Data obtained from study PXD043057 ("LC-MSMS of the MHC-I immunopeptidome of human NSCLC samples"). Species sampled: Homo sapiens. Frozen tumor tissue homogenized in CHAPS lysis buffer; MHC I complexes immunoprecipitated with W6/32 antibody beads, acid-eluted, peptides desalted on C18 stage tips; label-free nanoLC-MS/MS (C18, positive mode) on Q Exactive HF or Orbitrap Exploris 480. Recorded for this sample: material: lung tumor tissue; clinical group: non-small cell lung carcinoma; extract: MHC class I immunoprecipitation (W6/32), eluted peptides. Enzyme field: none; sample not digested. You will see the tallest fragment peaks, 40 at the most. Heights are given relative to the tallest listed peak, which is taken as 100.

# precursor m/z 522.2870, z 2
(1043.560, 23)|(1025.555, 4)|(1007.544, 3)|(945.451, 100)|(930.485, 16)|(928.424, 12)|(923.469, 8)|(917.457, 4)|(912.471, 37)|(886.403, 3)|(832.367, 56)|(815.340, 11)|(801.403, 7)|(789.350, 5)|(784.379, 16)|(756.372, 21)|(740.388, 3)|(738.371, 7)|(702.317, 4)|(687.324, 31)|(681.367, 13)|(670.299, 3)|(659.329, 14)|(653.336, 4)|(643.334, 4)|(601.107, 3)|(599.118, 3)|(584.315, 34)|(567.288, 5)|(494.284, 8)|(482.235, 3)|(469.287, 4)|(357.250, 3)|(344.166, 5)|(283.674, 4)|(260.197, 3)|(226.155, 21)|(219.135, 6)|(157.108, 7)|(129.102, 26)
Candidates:
1. RPSKDCPKL [0.99]
Molecular formula: C44H78N14O13S; Theoretical neutral mass: 1042.5593 Da; Intensity explained: 33%; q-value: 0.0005; From protein: Protein FAM193A (FAM193A, P78312); Location: 940-948; Observed mass: 1042.559 Da
Annotation:
(1043.560, 23) [prec]|(1025.555, 4) [?]|(1007.544, 3) [?]|(945.451, 100) [?]|(930.485, 16) [?]|(928.424, 12) [?]|(923.469, 8) [?]|(917.457, 4) [?]|(912.471, 37) [b8]|(886.403, 3) [?]|(832.367, 56) [?]|(815.340, 11) [?]|(801.403, 7) [?]|(789.350, 5) [?]|(784.379, 16) [b7]|(756.372, 21) [?]|(740.388, 3) [?]|(738.371, 7) [?]|(702.317, 4) [?]|(687.324, 31) [b6]|(681.367, 13) [?]|(670.299, 3) [b6-NH3]|(659.329, 14) [a6]|(653.336, 4) [?]|(643.334, 4) [?]|(601.107, 3) [?]|(599.118, 3) [?]|(584.315, 34) [b5]|(567.288, 5) [b5-NH3]|(494.284, 8) [?]|(482.235, 3) [?]|(469.287, 4) [b4]|(357.250, 3) [y3]|(344.166, 5) [b6++]|(283.674, 4) [?]|(260.197, 3) [y2]|(226.155, 21) [?]|(219.135, 6) [?]|(157.108, 7) [?]|(129.102, 26) [?]